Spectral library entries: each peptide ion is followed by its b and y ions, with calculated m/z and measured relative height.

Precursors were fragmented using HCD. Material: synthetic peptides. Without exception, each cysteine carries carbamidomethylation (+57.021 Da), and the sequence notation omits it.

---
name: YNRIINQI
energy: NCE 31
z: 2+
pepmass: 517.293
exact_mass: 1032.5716
peaks:
  132.102: 24  # y1
  260.160: 23  # y2
  274.153: 4  # b4²⁺
  278.114: 6  # b2
  374.203: 5  # y3
  387.716: 14  # b6²⁺
  434.215: 55  # b3
  451.746: 10  # b7²⁺
  547.299: 56  # b4
  660.383: 100  # b5
  756.473: 6  # y6
  774.426: 96  # b6
  870.516: 10  # y7
  902.484: 47  # b7

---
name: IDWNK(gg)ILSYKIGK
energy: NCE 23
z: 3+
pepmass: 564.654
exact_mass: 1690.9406
peaks:
  147.113: 10  # y1
  204.134: 3  # y2
  229.118: 32  # b2
  348.208: 6  # y6²⁺
  386.193: 6  # b5²⁺
  404.750: 14  # y7²⁺
  442.735: 13  # b6²⁺
  445.313: 3  # y4
  461.292: 3  # y8²⁺
  499.277: 10  # b7²⁺
  582.361: 8  # y9²⁺
  608.377: 8  # y5
  639.382: 16  # y10²⁺
  695.409: 50  # y6
  732.422: 100  # y11²⁺
  771.378: 14  # b5
  773.425: 4  # b12²⁺
  789.936: 96  # y12²⁺
  808.493: 34  # y7
  884.462: 26  # b6
  921.577: 4  # y8
  997.547: 3  # b7

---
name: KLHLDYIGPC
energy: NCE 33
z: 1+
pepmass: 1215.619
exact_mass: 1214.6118
peaks:
  179.048: 4  # y1
  242.186: 8  # b2
  276.101: 25  # y2
  333.123: 29  # y3
  379.245: 33  # b3
  446.207: 5  # y4
  492.329: 39  # b4
  607.356: 62  # b5
  609.270: 3  # y5
  770.420: 92  # b6
  883.504: 100  # b7
  940.525: 45  # b8
  974.440: 21  # y8
  1037.578: 3  # b9
  1087.524: 4  # y9

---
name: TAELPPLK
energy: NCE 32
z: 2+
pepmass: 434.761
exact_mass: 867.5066
peaks:
  147.113: 5  # y1
  173.092: 40  # b2
  227.655: 3  # y4²⁺
  260.197: 2  # y2
  302.135: 13  # b3
  357.250: 15  # y3
  454.302: 100  # y4
  567.386: 13  # y5
  696.429: 18  # y6
  767.466: 8  # y7

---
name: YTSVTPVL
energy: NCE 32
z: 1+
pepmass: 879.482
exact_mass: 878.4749
peaks:
  231.170: 14  # y2
  265.118: 28  # b2
  328.223: 100  # y3
  352.150: 6  # b3
  429.271: 47  # y4
  552.266: 23  # b5
  649.319: 7  # b6

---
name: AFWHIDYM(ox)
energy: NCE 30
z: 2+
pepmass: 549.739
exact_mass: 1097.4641
peaks:
  166.053: 100  # y1
  219.113: 15  # b2
  329.117: 40  # y2
  405.192: 3  # b3
  444.144: 3  # y3
  542.251: 24  # b4
  557.228: 11  # y4
  655.335: 14  # b5
  694.286: 11  # y5
  770.362: 48  # b6
  880.366: 43  # y6
  933.425: 22  # b7
  1027.434: 5  # y7

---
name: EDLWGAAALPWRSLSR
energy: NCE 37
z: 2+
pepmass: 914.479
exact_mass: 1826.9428
peaks:
  175.119: 20  # y1
  245.077: 33  # b2
  262.151: 4  # y2
  358.161: 14  # b3
  462.267: 11  # y4
  507.796: 4  # y8²⁺
  543.314: 4  # y9²⁺
  544.240: 2  # b4
  578.833: 3  # y10²⁺
  601.262: 7  # b5
  614.352: 5  # y11²⁺
  618.368: 1  # y5
  642.862: 9  # y12²⁺
  672.299: 5  # b6
  735.902: 16  # y13²⁺
  743.336: 4  # b7
  792.444: 100  # y14²⁺
  814.373: 4  # b8
  849.957: 15  # y15²⁺
  901.500: 12  # y7
  1014.584: 2  # y8
  1085.621: 4  # y9
  1156.659: 5  # y10
  1284.717: 9  # y12
  1653.838: 3  # b15

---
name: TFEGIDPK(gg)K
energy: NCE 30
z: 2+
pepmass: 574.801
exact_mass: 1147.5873
peaks:
  147.113: 4  # y1
  249.123: 68  # b2
  378.166: 10  # b3
  389.251: 6  # y2
  435.187: 8  # b4
  450.743: 2  # y7²⁺
  486.303: 100  # y3
  524.277: 4  # y8²⁺
  548.271: 3  # b5
  601.330: 33  # y4
  663.298: 2  # b6
  714.414: 11  # y5
  771.436: 71  # y6
  900.479: 88  # y7
  1002.489: 2  # b8
  1047.547: 3  # y8

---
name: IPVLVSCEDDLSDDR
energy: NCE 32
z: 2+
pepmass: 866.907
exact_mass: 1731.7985
peaks:
  175.119: 19  # y1
  211.144: 35  # b2
  290.146: 35  # y2
  310.213: 85  # b3
  405.173: 2  # y3
  423.297: 22  # b4
  492.205: 6  # y4
  522.365: 7  # b5
  605.289: 26  # y5
  606.228: 1  # y10²⁺
  609.397: 1  # b6
  712.304: 2  # y12²⁺
  720.316: 17  # y6
  810.365: 11  # y14²⁺
  835.343: 11  # y7
  964.385: 9  # y8
  1124.416: 20  # y9
  1128.524: 2  # b10
  1211.448: 100  # y10
  1310.516: 61  # y11
  1423.601: 45  # y12
  1522.669: 20  # y13
  1619.722: 5  # y14

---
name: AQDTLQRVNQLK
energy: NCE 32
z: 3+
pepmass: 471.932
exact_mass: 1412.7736
peaks:
  147.113: 25  # y1
  200.103: 25  # b2
  260.197: 14  # y2
  315.130: 3  # b3
  379.238: 5  # y6²⁺
  388.255: 3  # y3
  443.267: 17  # y7²⁺
  499.809: 15  # y8²⁺
  502.298: 5  # y4
  550.333: 35  # y9²⁺
  601.367: 3  # y5
  607.846: 100  # y10²⁺
  671.875: 10  # y11²⁺
  757.468: 3  # y6
  885.526: 5  # y7
  998.611: 2  # y8

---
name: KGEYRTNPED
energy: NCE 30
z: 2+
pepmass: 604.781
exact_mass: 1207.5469
peaks:
  134.045: 2  # y1
  186.124: 6  # b2
  263.087: 3  # y2
  315.166: 8  # b3
  360.140: 63  # y3
  368.193: 1  # b6²⁺
  425.214: 9  # b7²⁺
  473.741: 20  # b8²⁺
  474.183: 2  # y4
  478.230: 1  # b4
  538.262: 100  # b9²⁺
  634.331: 4  # b5
  731.332: 5  # y6
  735.378: 4  # b6
  849.421: 42  # b7
  894.395: 19  # y7
  1023.438: 15  # y8
  1080.459: 83  # y9